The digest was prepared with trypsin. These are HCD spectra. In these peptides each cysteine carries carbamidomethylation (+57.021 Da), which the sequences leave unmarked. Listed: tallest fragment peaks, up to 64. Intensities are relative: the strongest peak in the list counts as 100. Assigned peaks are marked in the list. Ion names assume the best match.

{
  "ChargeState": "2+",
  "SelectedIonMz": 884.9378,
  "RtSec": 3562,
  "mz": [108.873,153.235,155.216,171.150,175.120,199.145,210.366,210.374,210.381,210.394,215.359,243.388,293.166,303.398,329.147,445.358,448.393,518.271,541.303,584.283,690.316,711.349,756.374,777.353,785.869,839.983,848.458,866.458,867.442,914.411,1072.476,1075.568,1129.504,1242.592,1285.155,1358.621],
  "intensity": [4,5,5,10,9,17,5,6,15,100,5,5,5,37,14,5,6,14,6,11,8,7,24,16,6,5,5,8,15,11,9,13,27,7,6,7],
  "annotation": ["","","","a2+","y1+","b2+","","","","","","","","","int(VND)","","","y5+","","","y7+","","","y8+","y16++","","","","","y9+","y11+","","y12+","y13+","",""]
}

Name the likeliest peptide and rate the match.
VVVNDLGGTHSGDGASQR
Confidence: 0.99

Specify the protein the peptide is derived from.
Peroxisomal multifunctional enzyme type 2 (Mfe2, Q9VXJ0), residues 39 to 56.

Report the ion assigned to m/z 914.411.
m/z 914.411: y9+, the last 9 residues (HSGDGASQR), charge 1+.

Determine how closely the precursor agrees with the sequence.
By calculation the m/z is 884.9323, which means an error of +6.2 ppm.

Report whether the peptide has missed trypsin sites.
Missed sites: 0.